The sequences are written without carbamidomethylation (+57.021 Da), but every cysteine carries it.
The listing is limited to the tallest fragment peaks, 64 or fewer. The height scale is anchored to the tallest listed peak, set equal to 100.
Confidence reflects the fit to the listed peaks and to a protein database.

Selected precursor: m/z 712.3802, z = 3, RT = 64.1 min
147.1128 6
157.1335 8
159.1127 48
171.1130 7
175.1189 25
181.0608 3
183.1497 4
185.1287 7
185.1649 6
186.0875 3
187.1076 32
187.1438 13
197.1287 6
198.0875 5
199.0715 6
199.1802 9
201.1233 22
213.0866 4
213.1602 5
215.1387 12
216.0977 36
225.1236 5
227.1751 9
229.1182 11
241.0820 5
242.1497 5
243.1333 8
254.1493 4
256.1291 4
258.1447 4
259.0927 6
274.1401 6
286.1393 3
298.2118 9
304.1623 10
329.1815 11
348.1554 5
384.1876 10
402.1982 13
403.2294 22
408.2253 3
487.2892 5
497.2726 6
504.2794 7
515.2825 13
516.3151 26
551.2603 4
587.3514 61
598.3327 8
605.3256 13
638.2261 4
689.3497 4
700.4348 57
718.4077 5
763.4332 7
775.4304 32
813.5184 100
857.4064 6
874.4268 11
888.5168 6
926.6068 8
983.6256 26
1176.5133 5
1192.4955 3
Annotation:
175.12  y1
304.16  y2
403.23  y3
516.32  y4
587.35  y5
700.43  y6
813.52  y7
926.61  y8
983.63  y9
187.11  b2
274.14  b3
402.20  b4
515.28  b5
256.13  b3-H2O
384.19  b4-H2O
497.27  b5-H2O
1192.50  b11-NH3
159.11  a2
487.29  a5
157.13  int(LA-CO)
171.11  int(GI)
185.13  int(LA)
185.16  int(IV-CO)
198.09  int(SQ-H2O)
199.18  int(IL-CO)
201.12  int(VE-CO)
213.16  int(IV)
216.10  int(SQ)
227.18  int(IL)
229.12  int(VE)
242.15  int(QI)
298.21  int(LLA)
329.18  int(SQI)
Proposed peptides:
- SVSQIFDNNM[+15.9949]GILLAIVER	almost certain, 99%
Modifications: oxidation on M10
Theoretical neutral mass: 2134.1092 Da
Precursor mass error: +4.5 ppm
Matched intensity: 75%
Backbone bonds with an ion: 13 of 18
Source protein: Trk system potassium uptake protein TrkA (Cthe_3183, A3DK99)
Residues the ladder does not order: S1-V2, F6-M10

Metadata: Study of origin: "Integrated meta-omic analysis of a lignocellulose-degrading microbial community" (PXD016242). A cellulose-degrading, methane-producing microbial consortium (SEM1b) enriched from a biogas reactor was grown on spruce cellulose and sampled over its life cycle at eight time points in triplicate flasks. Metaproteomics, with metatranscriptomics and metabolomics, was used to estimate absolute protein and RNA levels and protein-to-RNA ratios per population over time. Conditions of this sample: organism: SEM1b microbial consortium (Ruminiclostridium thermocellum, Coprothermobacter proteolyticus, Methanothermobacter thermautotrophicus and others); material: cells from culture; medium: spruce cellulose medium; time: 23 h. The peptides result from digestion with trypsin. The instrument in this experiment was Q Exactive; ions were fragmented by HCD.